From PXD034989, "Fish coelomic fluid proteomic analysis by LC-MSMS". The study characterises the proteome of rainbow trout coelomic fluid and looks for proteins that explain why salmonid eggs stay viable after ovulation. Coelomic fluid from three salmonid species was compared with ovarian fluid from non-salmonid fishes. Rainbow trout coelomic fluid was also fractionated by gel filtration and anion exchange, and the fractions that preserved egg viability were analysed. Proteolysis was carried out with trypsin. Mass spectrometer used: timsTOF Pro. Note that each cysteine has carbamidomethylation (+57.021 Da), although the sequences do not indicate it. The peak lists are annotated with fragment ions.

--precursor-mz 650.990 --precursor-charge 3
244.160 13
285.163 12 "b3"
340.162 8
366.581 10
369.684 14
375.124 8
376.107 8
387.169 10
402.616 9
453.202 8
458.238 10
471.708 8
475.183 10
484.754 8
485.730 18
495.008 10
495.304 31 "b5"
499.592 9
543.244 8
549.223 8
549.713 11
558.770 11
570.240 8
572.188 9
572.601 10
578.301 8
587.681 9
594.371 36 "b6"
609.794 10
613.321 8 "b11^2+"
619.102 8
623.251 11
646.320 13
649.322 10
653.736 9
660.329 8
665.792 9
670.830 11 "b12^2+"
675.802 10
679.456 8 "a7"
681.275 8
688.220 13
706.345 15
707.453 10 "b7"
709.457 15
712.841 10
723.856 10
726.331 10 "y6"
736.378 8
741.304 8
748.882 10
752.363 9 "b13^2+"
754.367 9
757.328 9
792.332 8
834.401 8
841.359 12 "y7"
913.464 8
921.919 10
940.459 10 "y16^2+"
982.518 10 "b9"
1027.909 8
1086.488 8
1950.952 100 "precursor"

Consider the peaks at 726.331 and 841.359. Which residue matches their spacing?
Taking the difference yields 115.028, in agreement with aspartate (D), residue mass 115.027.

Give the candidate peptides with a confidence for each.
AGRPIVICDKDDYETAK, probability 99%

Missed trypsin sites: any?
1 (after K10).

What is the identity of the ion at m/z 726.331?
m/z: 726.331 | Ion: y6 | Description: the last 6 residues (DYETAK), charge 1+

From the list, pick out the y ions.
y6, y7 and y16.